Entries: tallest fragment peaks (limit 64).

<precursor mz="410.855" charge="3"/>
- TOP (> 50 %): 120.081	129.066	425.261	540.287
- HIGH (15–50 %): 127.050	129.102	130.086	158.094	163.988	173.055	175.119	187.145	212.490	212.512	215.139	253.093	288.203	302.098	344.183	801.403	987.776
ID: GAGDENFDHLR
Confidence: high, 99%
Modified residues: none; Elemental formula: C51H75N17O19; Theoretical neutral mass: 1229.5425 Da; Explained intensity: 68%; Bond coverage: 7 of 10; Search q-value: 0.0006; Protein: Probable transcriptional regulatory protein SAV0669 (SAV0669, P67181); Residues: 73-83; Observed mass: 1229.543 Da; Residues whose order the peaks leave open: G1-A2, G3-E5
Annotation: 175.119 y1 | 288.203 y2 | 425.261 y3 | 540.287 y4 | 344.183 y5(2+) | 801.403 y6 | 129.066 b2 | 158.094 a3 | 173.055 int(GD) | 253.093 int(DH) | 302.098 int(GDE) | 120.081 imm(F)

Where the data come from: Digestion of the proteins employed trypsin. Acquisition was done on Q Exactive HF.